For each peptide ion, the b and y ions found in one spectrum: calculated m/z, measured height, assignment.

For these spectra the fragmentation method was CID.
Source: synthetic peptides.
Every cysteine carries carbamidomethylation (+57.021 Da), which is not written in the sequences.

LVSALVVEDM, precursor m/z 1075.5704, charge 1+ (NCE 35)
[371.229, 5] (b4),[394.128, 1] (y3),[484.313, 19] (b5),[493.196, 3] (y4),[583.381, 68] (b6)
[592.265, 7] (y5),[682.450, 58] (b7),[705.349, 7] (y6),[776.386, 5] (y7),[811.492, 56] (b8)
[863.418, 15] (y8),[926.519, 100] (b9),[962.486, 5] (y9)

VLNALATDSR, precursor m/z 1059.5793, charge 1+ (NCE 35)
[327.203, 29] (b3),[377.178, 47] (y3),[398.240, 92] (b4),[478.226, 10] (y4),[511.324, 43] (b5)
[549.263, 55] (y5),[582.361, 49] (b6),[662.347, 53] (y6),[683.409, 23] (b7),[733.384, 100] (y7)
[798.436, 29] (b8),[847.427, 29] (y8),[885.468, 25] (b9),[960.511, 13] (y9)

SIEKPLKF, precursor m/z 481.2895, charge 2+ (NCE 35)
[166.086, 20] (y1),[201.123, 46] (b2),[252.663, 2] (y4++),[294.181, 14] (y2),[316.710, 1] (y5++)
[330.166, 11] (b3),[334.703, 2] (b6++),[381.231, 13] (y6++),[398.750, 26] (b7++),[407.265, 4] (y3)
[437.773, 12] (y7++),[458.261, 13] (b4),[504.318, 30] (y4),[632.413, 32] (y5),[668.398, 33] (b6)
[761.456, 100] (y6),[796.493, 35] (b7),[874.540, 1] (y7)

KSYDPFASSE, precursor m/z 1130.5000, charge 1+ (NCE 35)
[393.162, 1] (y4),[494.225, 17] (b4),[637.283, 100] (y6),[738.346, 10] (b6),[752.310, 6] (y7)
[809.383, 31] (b7),[896.415, 24] (b8),[915.373, 3] (y8),[983.447, 18] (b9),[1002.405, 4] (y9)